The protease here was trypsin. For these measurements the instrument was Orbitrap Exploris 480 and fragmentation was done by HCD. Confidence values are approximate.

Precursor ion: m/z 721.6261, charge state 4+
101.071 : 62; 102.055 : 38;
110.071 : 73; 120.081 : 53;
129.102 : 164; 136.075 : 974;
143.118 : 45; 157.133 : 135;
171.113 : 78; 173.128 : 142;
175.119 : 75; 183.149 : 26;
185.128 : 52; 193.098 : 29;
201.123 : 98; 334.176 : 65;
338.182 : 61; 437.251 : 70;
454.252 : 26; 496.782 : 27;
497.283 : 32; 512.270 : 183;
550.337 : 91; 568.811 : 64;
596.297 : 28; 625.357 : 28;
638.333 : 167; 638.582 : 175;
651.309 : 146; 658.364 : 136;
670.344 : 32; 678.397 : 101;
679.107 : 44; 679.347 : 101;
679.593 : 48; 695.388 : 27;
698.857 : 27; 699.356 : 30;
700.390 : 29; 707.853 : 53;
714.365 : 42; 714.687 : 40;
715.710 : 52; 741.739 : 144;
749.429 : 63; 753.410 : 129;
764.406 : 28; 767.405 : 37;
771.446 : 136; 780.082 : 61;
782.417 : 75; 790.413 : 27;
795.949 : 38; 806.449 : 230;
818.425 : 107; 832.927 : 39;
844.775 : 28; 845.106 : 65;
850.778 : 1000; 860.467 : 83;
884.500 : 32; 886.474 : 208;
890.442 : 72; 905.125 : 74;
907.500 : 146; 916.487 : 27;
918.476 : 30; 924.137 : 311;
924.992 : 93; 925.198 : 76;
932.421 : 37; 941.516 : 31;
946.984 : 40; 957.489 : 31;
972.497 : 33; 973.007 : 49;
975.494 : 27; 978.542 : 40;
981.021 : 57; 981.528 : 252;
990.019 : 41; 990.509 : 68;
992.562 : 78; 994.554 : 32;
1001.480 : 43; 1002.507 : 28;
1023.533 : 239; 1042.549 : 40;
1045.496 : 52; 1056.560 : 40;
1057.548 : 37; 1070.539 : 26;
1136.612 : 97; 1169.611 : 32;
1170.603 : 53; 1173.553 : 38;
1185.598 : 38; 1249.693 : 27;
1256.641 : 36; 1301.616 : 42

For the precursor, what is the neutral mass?
The value is 2882.475 Da, the product of (m/z − 1.00728) and 4.

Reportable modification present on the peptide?
No reportable modification.

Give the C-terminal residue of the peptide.
R, arginine.

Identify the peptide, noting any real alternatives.
1) LGYPDDLRDYGIGAQILHDLGANQLR (confidence 99%)

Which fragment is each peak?
175.119  y1
658.364  y6
771.446  y7
886.474  y8
1023.533  y9
512.270  y9^2
1136.612  y10
568.811  y10^2
1249.693  y11
625.357  y11^2
753.410  y14^2
741.739  y20^3
1169.611  y21^2
780.082  y21^3
818.425  y22^3
850.778  y23^3
638.333  y23^4
905.125  y24^3
924.137  y25^3
171.113  b2
334.176  b3
1045.496  b9
990.509  b18-18^2
143.118  a2
101.071  Imm-Q
110.071  Imm-H
136.075  Imm-Y
638.582  y23^4 M+1